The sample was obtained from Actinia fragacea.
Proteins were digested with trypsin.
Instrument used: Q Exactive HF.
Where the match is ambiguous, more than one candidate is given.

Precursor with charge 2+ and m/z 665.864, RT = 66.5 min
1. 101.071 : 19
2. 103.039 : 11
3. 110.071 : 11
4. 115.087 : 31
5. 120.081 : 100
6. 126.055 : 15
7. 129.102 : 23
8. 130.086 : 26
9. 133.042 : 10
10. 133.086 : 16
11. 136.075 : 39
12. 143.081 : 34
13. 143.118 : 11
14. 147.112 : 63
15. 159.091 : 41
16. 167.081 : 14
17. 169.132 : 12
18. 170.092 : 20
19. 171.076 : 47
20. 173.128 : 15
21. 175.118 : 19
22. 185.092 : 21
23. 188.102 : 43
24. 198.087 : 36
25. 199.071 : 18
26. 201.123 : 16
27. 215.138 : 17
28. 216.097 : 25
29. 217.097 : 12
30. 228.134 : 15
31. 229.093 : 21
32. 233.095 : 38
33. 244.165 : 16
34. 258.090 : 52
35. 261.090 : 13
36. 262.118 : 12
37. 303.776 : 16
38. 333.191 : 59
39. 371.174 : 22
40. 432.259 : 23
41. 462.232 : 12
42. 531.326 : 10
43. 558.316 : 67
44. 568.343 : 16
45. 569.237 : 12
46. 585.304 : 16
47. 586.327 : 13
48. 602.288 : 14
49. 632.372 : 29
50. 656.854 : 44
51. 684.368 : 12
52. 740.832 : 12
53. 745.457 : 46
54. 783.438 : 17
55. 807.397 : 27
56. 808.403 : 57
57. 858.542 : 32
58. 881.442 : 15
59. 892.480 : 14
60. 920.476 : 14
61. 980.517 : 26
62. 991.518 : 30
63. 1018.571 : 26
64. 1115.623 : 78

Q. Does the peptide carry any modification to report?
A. Yes, the peptide bears carbamidomethylation on C4.

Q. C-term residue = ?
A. Lysine, written K.

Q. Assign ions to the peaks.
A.
- 147.112: y1
- 333.191: y2
- 432.259: y3
- 531.326: y4
- 632.372: y5
- 745.457: y6
- 858.542: y7
- 1018.571: y8
- 1115.623: y9
- 558.316: y9²⁺
- 216.097: b2
- 129.102: y1-H2O
- 130.086: y1-NH3
- 198.087: b2-H2O
- 199.071: b2-NH3
- 569.237: b5-NH3
- 980.517: b9-H2O
- 101.071: a1
- 188.102: a2
- 656.854: p-H2O²⁺
- 167.081: internal SP-H2O
- 173.128: internal TV-CO
- 185.092: internal SP
- 201.123: internal TV
- 215.138: internal LT
- 258.090: internal PC[Carbamidomethyl]
- 371.174: internal PC[Carbamidomethyl]L
- 585.304: internal PC[Carbamidomethyl]LLT
- 684.368: internal PC[Carbamidomethyl]LLTV
- 133.042: imm C(cam)
- 159.091: imm W

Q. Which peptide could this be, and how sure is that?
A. QSPC[Carbamidomethyl]LLTVVWK [0.99]